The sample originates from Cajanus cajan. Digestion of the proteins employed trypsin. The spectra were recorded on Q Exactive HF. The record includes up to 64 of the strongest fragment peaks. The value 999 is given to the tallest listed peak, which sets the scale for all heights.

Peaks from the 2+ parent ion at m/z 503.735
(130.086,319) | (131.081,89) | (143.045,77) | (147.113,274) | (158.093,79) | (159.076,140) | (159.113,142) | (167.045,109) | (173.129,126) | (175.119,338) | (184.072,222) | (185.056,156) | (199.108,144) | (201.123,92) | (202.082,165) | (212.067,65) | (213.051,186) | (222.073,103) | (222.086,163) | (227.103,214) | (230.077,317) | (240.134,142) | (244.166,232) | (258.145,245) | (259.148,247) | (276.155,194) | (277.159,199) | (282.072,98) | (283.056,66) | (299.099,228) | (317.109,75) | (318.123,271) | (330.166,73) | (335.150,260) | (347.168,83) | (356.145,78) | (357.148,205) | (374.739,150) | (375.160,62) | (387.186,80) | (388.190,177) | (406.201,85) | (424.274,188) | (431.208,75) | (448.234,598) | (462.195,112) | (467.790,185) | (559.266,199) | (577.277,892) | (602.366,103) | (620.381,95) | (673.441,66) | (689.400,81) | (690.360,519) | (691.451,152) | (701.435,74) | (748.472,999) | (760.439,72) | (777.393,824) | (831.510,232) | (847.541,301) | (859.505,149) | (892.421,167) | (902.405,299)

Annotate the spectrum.
175.12: y1
335.15: y2
448.23: y3
577.28: y4
690.36: y5
777.39: y6
892.42: y7
230.08: b2
317.11: b3
158.09: y1-NH3
318.12: y2-NH3
431.21: y3-NH3
559.27: y4-H2O
212.07: b2-H2O
213.05: b2-NH3
299.10: b3-H2O
202.08: a2
330.17: internal SLE

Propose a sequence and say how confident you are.
NDSLEIC[Carbamidomethyl]R
Chance of being right: 0.99
Next best: nothing close

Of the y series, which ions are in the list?
y1, y2, y3, y4, y5, y6 and y7.

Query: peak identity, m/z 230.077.
Peak m/z 230.077 -> b2: the first 2 residues (ND), charge 1+.

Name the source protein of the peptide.
NADP-dependent oxidoreductase domain-containing protein (KK1_040489, A0A151R6K6), residues 54 to 61.

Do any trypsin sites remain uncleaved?
No missed sites.